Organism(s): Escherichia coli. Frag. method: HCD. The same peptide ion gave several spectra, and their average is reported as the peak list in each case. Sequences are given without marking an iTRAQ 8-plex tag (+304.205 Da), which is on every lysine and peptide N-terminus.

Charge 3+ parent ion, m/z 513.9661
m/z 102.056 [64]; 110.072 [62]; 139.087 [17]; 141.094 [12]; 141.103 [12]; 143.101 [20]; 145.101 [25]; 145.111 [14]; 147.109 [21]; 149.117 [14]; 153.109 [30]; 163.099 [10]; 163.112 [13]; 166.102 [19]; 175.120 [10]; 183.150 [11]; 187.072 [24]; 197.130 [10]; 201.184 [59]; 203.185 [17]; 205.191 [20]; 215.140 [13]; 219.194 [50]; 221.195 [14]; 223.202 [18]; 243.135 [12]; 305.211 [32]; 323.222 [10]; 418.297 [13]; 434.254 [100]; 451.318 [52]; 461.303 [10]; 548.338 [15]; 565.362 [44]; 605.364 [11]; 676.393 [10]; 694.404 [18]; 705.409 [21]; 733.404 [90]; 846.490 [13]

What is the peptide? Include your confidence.
EIGELENK, 99%

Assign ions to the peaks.
434.254: b1, 733.404: b4, 102.056: imm(E), 451.318: y1, 565.362: y2, 305.211: intact tag, 705.409: a4, 694.404: y3, 548.338: y2-NH3, 846.490: b5, 676.393: y3-H2O

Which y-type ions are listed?
y1, y2 and y3.